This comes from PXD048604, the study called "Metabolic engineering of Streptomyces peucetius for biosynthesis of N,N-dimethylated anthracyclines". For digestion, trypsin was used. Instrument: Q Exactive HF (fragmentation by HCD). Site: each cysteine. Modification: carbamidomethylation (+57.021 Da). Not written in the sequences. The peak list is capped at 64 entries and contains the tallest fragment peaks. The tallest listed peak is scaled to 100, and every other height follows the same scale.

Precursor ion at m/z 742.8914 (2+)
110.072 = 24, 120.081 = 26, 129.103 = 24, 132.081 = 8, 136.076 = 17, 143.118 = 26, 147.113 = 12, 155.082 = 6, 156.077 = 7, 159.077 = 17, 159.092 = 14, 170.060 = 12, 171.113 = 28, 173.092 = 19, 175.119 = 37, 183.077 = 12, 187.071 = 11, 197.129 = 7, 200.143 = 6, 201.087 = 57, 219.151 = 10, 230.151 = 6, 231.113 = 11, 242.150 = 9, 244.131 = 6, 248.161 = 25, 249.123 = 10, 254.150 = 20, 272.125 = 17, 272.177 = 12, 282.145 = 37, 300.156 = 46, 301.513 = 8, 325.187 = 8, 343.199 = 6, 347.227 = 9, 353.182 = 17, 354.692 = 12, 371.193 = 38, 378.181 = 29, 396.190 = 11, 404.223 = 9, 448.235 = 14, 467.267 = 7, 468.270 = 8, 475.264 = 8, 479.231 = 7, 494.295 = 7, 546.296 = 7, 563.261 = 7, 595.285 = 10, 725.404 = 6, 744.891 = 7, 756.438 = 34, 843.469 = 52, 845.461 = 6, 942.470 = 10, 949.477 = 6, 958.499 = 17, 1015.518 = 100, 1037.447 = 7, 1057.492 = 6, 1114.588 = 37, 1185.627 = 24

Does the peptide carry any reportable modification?
Modifications to report: none.

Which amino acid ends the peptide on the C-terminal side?
Arginine [R].

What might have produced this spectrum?
1) EAVAVGDSPLAAAGTR: high

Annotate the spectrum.
143.118 int AV-CO, 159.077 int GT, 171.113 int AV, 173.092 a2, 175.119 y1, 183.077 b2-H2O, 201.087 b2, 242.150 int AVA, 272.125 int VGD, 282.145 b3-H2O, 300.156 b3, 343.199 a4, 353.182 b4-H2O, 371.193 b4, 404.223 y4, 475.264 y5, 546.296 y6, 756.438 y8, 843.469 y9, 958.499 y10, 1015.518 y11, 1114.588 y12, 1185.627 y13

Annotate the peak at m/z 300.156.
The peak at m/z 300.156 is the ion b3, which here means the first 3 residues (EAV), charge 1+.

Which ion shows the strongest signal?
m/z 1015.518 = y11; the last 11 residues (GDSPLAAAGTR), charge 1+.

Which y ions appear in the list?
y1, y4, y5, y6, y8, y9, y10, y11, y12 and y13.

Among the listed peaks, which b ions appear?
b2, b3 and b4.